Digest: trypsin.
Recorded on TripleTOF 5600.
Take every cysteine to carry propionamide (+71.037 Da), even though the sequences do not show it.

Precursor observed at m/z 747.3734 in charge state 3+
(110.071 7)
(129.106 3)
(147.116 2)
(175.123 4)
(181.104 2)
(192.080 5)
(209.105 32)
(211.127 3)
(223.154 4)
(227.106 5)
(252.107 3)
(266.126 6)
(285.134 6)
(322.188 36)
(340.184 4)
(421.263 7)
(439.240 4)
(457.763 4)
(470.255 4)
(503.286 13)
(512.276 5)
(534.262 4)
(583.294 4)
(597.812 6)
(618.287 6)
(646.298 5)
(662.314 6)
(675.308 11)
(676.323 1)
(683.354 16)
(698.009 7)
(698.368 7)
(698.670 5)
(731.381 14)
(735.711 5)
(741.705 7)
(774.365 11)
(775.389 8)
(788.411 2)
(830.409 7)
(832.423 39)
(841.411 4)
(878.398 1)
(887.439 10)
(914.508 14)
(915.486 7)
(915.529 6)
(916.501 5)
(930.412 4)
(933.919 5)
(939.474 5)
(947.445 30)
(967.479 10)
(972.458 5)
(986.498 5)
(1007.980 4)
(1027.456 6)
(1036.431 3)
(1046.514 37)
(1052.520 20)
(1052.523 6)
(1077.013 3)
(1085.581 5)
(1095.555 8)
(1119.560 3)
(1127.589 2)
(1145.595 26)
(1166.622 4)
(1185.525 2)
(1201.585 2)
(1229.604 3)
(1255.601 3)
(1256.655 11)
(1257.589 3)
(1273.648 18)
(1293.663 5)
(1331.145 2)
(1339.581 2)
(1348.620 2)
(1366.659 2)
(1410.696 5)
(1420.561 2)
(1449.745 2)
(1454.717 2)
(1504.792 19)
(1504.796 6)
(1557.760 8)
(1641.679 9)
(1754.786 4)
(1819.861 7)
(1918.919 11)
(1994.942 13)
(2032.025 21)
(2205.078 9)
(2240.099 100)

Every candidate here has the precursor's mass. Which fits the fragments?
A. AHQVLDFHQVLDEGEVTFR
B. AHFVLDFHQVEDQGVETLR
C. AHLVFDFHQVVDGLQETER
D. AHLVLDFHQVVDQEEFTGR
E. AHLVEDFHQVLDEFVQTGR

Choice C (AHLVFDFHQVVDGLQETER). Count the b and y ions that match: 4 for A, 12 for B, 23 for C, 7 for D and 8 for E.

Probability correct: 99%
Matched peaks: 832.423 -> y7 | 1046.514 -> y9 | 322.188 -> b3 | 209.105 -> b2 | 947.445 -> y8 | 1145.595 -> y10 | 2032.025 -> y17 | 1273.648 -> y11 | 683.354 -> b6 | 1918.919 -> y16 | 967.479 -> b8 | 1095.555 -> b9 | 1557.760 -> y13 | 775.389 -> y6 | 421.263 -> b4 | 110.071 -> imm. H | 741.705 -> prec-NH3+++ | 1819.861 -> y15 | 830.409 -> b7 | 662.314 -> y5 | 266.126 -> HQ internal | 597.812 -> b10++ | 285.134 -> FH internal | 1293.663 -> b11 | 1410.696 -> y12 | 534.262 -> y4 | 930.412 -> y8-NH3 | 1007.980 -> y17-NH3++ | 211.127 -> b4++ | 1127.589 -> y10-H2O